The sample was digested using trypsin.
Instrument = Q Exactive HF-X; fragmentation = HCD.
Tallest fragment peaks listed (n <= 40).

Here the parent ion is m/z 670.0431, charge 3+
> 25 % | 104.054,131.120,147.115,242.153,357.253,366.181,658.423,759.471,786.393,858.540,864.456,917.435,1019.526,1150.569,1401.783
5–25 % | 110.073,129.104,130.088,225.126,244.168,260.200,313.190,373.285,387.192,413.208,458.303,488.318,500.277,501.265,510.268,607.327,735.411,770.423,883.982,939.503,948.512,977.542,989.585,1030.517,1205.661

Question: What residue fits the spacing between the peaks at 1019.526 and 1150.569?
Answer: Delta = 131.043; match: methionine (M) (residue mass 131.040).

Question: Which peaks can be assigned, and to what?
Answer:
104.054 immonium M
110.073 immonium H
129.104 y1-H2O
130.088 y1-NH3
147.115 y1
225.126 b2-NH3
242.153 b2
260.200 y2
366.181 VEH internal
373.285 y3
387.192 TGLD internal
413.208 PVSE internal
488.318 y4
501.265 b9-H2O++
510.268 b9++
607.327 b5
658.423 y6
759.471 y7
858.540 y8
883.982 y16++
939.503 y17-NH3++
989.585 y9
1019.526 b9
1150.569 b10
1205.661 y11
1401.783 y13

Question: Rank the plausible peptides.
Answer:
* IQVEHPVSEMVTGLDLIK (prob. 99%)
Probable second peptide in the scan: NMKPLSDMLIENYTPLK (3+), giving y3 357.253, y4 458.303, y6 735.411, b7 786.393, y7 864.456, b8 917.435, y8 977.542, b9 1030.517